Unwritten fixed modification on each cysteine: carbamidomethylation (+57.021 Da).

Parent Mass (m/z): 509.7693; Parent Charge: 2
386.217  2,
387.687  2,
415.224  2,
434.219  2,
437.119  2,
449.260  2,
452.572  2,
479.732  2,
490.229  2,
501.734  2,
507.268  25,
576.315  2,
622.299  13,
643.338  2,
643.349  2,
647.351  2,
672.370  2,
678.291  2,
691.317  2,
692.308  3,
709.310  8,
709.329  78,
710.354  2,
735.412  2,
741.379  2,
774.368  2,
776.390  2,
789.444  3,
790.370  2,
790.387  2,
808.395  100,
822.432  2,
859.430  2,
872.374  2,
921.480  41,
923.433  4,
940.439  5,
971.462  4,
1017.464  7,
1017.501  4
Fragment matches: {"y4": 507.268, "y5": 622.299, "y6": 709.329, "y7": 808.395, "y8": 921.480, "y6-H2O": 691.317, "y6-NH3": 692.308, "y7-H2O": 790.387}
Likeliest peptide: PLVSDGQFR, confident
Mods: none | Calculated mass: 1017.5243 Da | Explained intensity: 76% | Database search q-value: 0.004 | Measured neutral mass: 1017.524 Da | Termini: one end was not made by the enzyme

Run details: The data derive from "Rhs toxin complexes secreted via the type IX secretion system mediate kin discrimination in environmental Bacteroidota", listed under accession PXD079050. In terms of species, the sample is from Chryseobacterium nematophagum. Sample conditions: material: culture supernatant (secreted proteins); genotype: wild type; time: overnight culture; extract: TCA precipitation. Digestion: trypsin. Mass spectrometer used: timsTOF HT.